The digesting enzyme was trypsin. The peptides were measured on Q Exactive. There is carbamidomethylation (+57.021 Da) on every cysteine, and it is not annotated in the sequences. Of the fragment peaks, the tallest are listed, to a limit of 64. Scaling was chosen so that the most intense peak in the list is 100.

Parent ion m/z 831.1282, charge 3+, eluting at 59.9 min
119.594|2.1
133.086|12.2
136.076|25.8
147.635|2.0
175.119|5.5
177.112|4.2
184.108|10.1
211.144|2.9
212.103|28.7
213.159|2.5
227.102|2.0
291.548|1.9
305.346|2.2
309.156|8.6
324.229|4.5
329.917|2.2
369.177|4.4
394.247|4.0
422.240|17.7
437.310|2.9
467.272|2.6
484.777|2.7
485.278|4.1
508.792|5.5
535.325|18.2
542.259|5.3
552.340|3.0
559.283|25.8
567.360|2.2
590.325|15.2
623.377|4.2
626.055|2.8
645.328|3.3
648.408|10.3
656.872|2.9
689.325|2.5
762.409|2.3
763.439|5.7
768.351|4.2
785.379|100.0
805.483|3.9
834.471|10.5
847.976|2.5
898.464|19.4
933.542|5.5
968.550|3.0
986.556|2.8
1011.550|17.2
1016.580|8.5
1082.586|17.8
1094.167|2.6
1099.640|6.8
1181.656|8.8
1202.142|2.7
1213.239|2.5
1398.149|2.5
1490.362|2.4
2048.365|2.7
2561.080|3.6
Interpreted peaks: 175.119 [y1]; 559.283 [y5]; 785.379 [y7]; 898.464 [y8]; 1011.550 [y9]; 1082.586 [y10]; 1181.656 [y11]; 212.103 [b2]; 309.156 [b3]; 422.240 [b4]; 535.325 [b5]; 648.408 [b6]; 763.439 [b7]; 834.471 [b8]; 933.542 [b9]; 542.259 [y5-NH3]; 768.351 [y7-NH3]; 1016.580 [b10-H2O]; 184.108 [a2]; 394.247 [a4]; 211.144 [internal-PL]; 213.159 [internal-LV]; 227.102 [internal-PE]; 324.229 [internal-PLL]; 437.310 [internal-PLLI]; 552.340 [internal-PLLID]; 623.377 [internal-PLLIDA]; 136.076 [immonium Y]
Top candidate: [+26.0157]-ANPLLIDAVTYLVALIPEPSAER 90%
Modifications: an acetaldehyde adduct on the N-terminus | Matched intensity: 77% | Observed mass: 2490.363 Da